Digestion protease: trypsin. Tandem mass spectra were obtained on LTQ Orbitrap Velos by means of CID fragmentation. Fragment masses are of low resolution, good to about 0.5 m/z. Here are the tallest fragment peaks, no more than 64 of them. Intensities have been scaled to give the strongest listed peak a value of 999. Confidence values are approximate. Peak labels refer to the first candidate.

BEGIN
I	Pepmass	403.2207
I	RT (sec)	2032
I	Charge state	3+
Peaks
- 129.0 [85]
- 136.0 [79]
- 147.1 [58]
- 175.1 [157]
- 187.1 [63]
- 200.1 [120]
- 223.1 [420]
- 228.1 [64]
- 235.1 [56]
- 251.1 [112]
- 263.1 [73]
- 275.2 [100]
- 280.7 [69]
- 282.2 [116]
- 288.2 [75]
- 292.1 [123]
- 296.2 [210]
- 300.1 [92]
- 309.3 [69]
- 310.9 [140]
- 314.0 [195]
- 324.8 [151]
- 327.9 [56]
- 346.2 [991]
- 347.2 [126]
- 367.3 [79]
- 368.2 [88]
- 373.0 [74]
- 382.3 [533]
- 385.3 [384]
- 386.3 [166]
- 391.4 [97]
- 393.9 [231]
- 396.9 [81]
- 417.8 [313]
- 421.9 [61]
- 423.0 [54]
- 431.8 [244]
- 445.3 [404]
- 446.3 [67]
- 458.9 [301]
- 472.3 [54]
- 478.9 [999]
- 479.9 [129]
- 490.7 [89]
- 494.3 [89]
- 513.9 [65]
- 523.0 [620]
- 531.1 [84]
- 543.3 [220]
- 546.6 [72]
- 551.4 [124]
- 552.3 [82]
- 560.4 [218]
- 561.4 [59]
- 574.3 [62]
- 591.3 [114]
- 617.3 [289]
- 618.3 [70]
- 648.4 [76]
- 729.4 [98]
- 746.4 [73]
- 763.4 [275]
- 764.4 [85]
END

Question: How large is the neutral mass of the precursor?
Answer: The neutral mass is 1206.640 Da, from (m/z − 1.00728) × 3.

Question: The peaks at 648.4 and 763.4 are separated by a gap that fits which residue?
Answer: With a residue mass of 115.0, aspartate (D) matches the gap of 115.0.

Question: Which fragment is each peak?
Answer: 147.1 y1+ +K; 275.2 y2+ +Q; 346.2 y3+ +A; 445.3 y4+ +V; 223.1 y4++; 560.4 y5+ +D; 280.7 y5++; 617.3 y6+ +G; 309.3 y6++; 458.9 y8++ +IW; 523.0 y9++ +K; 292.1 b2+ +YK; 591.3 b4+ +IW; 296.2 b4++; 648.4 b5+ +G; 324.8 b5++; 763.4 b6+ +D; 382.3 b6++; 431.8 b7++ +V; 543.3 y5-NH3+; 574.3 b4-NH3+; 746.4 b6-NH3+; 446.3 y4+ isotope; 561.4 y5+ isotope; 618.3 y6+ isotope; 764.4 b6+ isotope

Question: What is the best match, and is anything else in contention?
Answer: YKIWGDVAQK
Estimated confidence: 0.99

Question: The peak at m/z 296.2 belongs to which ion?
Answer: The peak at m/z 296.2 comes from b4++, that is, the first 4 residues (YKIW), charge 2+.

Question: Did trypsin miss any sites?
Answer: The chain stayed uncut after K2, which makes 1.

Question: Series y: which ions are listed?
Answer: y1, y2, y3, y4, y5, y6, y8 and y9.

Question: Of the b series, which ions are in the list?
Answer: b2, b4, b5, b6 and b7.